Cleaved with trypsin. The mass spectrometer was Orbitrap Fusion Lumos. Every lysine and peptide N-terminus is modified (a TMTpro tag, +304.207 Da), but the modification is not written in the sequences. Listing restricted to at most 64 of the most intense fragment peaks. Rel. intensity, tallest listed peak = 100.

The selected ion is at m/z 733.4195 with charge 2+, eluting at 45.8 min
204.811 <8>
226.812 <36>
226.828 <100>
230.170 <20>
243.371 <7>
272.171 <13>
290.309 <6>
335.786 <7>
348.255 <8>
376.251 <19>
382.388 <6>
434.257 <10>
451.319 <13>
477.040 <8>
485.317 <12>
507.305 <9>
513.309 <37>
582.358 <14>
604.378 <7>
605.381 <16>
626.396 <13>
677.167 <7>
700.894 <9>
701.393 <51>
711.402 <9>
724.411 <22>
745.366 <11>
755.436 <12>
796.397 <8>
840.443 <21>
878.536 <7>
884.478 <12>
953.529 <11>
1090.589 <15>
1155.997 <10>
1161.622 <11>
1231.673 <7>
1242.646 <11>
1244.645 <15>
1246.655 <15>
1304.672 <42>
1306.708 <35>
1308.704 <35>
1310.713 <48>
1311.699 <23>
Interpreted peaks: 451.319: y1+, 582.358: y2+, 711.402: y3+, 840.443: y4+, 953.529: y5+, 1090.589: y6+, 376.251: b1+, 513.309: b2+, 626.396: b3+, 755.436: b4+, 884.478: b5+, 348.255: a1+, 485.317: a2+, 724.411: parent-H2O++
Interpretation: AHIEEMK
How sure: 99%
Modifications: only the fixed ones | Theoretical neutral mass: 1464.8256 Da | Matched intensity: 27% | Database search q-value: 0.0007